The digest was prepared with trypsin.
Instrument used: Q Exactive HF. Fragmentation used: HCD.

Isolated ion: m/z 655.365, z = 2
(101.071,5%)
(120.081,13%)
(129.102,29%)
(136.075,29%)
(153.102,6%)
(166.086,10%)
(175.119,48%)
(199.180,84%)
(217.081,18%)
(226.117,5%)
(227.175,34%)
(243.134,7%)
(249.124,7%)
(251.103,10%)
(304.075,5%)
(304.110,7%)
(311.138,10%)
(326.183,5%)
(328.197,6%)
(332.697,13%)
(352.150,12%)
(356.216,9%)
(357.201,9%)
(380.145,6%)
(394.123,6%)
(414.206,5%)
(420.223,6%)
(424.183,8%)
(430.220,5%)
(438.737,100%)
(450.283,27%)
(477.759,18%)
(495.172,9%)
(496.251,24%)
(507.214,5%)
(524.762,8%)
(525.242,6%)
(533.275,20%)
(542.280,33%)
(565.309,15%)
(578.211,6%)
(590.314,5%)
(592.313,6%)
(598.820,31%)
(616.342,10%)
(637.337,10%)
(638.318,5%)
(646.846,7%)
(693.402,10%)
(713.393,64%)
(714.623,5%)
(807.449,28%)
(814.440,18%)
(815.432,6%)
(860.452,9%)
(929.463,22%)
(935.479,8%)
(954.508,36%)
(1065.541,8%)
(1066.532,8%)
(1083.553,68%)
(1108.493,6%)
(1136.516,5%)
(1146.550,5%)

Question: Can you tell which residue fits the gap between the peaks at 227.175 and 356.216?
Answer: They sit 129.041 apart, and that matches glutamate (E) (residue mass 129.043).

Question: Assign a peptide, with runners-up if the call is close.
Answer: IIEFNKDFKR
How sure: 0.99
Competing matches: none

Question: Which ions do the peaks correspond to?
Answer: {"Imm-F": 120.081, "y1": 175.119, "a2": 199.180, "b2": 227.175, "int. IE": 243.134, "b3": 356.216, "y3": 450.283, "y7^2": 477.759, "y8-H2O^2": 533.275, "y8^2": 542.280, "y4": 565.309, "y9-NH3^2": 590.314, "y9^2": 598.820, "precursor-NH3^2": 646.846, "y5": 693.402, "y6": 807.449, "b7": 860.452, "y7": 954.508, "y8-H2O": 1065.541, "y8-NH3": 1066.532, "y8": 1083.553}
Further peaks fit a co-eluting peptide: TDYDTPPVSASR (2+, m/z 654.81): b2 217.081, b3 380.145, b4 495.172, y6 616.342, y7 713.393, y8 814.440, y9 929.463